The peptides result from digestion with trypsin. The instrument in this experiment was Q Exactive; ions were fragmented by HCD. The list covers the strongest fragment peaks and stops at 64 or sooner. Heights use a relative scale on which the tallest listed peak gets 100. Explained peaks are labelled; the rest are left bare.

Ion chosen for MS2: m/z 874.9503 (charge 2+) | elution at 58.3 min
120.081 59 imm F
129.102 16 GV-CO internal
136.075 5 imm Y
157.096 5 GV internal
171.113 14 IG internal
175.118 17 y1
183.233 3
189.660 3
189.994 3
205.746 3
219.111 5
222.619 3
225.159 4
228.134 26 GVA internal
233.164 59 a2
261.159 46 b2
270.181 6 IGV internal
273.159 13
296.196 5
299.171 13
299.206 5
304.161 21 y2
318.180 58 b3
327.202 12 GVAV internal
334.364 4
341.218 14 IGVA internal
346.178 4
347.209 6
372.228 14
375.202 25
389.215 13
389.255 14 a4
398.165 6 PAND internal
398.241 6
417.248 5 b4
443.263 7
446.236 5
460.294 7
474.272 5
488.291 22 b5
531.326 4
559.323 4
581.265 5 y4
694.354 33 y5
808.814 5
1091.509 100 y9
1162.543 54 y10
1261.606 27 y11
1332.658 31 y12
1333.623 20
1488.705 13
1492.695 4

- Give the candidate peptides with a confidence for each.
  FIGVAVAPANDIYNER
Confidence: 99%